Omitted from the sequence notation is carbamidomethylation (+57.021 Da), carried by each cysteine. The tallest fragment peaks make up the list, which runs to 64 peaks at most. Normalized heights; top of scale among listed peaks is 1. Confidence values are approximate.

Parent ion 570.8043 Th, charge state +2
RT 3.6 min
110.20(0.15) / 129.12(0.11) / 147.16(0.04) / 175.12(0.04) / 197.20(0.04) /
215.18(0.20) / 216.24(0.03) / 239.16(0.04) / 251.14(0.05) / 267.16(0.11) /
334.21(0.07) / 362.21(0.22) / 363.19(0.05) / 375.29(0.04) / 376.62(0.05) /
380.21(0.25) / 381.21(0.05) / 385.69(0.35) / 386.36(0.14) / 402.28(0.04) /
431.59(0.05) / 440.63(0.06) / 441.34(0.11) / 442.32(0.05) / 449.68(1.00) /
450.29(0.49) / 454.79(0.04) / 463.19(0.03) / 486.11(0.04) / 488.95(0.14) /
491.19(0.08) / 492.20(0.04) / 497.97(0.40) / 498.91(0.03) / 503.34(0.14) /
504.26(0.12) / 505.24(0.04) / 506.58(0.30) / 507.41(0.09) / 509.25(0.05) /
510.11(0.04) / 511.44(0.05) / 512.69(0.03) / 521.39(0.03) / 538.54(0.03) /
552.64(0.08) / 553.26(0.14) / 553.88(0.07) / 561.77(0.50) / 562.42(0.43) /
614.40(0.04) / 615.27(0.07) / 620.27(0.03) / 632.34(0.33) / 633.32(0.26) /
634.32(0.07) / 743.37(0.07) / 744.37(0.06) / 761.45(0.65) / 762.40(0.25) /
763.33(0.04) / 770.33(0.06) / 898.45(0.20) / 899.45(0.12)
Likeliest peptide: ELHEETVRK
Probability: 0.99
Modifications: none; Molecular formula: C48H81N15O17; Share of listed intensity explained: 58%; Backbone bonds with an ion: 7 of 8; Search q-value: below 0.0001; Source protein: Asparagine synthetase B [glutamine-hydrolyzing] (asnB, P22106); Species: Escherichia coli; Measured neutral mass: 1139.594 Da; Residues whose order the peaks leave open: V7-R8
What each peak is:
110.20(0.15) = immonium H / 129.12(0.11) = y1-H2O / 147.16(0.04) = y1 / 175.12(0.04) = ? / 197.20(0.04) = ? /
215.18(0.20) = a2 / 216.24(0.03) = ? / 239.16(0.04) = ? / 251.14(0.05) = ? / 267.16(0.11) = ? /
334.21(0.07) = ? / 362.21(0.22) = b3-H2O / 363.19(0.05) = ? / 375.29(0.04) = ? / 376.62(0.05) = ? /
380.21(0.25) = b3 / 381.21(0.05) = ? / 385.69(0.35) = ? / 386.36(0.14) = ? / 402.28(0.04) = y3 /
431.59(0.05) = ? / 440.63(0.06) = ? / 441.34(0.11) = ? / 442.32(0.05) = ? / 449.68(1.00) = y7^2+ /
450.29(0.49) = ? / 454.79(0.04) = ? / 463.19(0.03) = ? / 486.11(0.04) = ? / 488.95(0.14) = ? /
491.19(0.08) = b4-H2O / 492.20(0.04) = b4-H2O 13C / 497.97(0.40) = b8^2+ / 498.91(0.03) = ? / 503.34(0.14) = y4 /
504.26(0.12) = ? / 505.24(0.04) = ? / 506.58(0.30) = y8^2+ / 507.41(0.09) = ? / 509.25(0.05) = b4 /
510.11(0.04) = ? / 511.44(0.05) = ? / 512.69(0.03) = ? / 521.39(0.03) = ? / 538.54(0.03) = ? /
552.64(0.08) = ? / 553.26(0.14) = ? / 553.88(0.07) = ? / 561.77(0.50) = precursor-H2O^2+ / 562.42(0.43) = ? /
614.40(0.04) = y5-H2O / 615.27(0.07) = y5-NH3 / 620.27(0.03) = b5-H2O / 632.34(0.33) = y5 / 633.32(0.26) = ? /
634.32(0.07) = ? / 743.37(0.07) = y6-H2O / 744.37(0.06) = ? / 761.45(0.65) = y6 / 762.40(0.25) = y6 13C /
763.33(0.04) = ? / 770.33(0.06) = ? / 898.45(0.20) = y7 / 899.45(0.12) = y7 13C

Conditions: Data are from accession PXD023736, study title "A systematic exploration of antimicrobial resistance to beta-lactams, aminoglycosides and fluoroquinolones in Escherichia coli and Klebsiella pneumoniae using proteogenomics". Source organism: Escherichia coli. Experimental condition: material: cell pellet; medium: Mueller-Hinton II broth; time: overnight culture. enzyme=trypsin. The spectra come from Orbitrap Fusion Lumos, and fragmentation was by HCD. Fragment masses are of low resolution, good to about 0.5 m/z.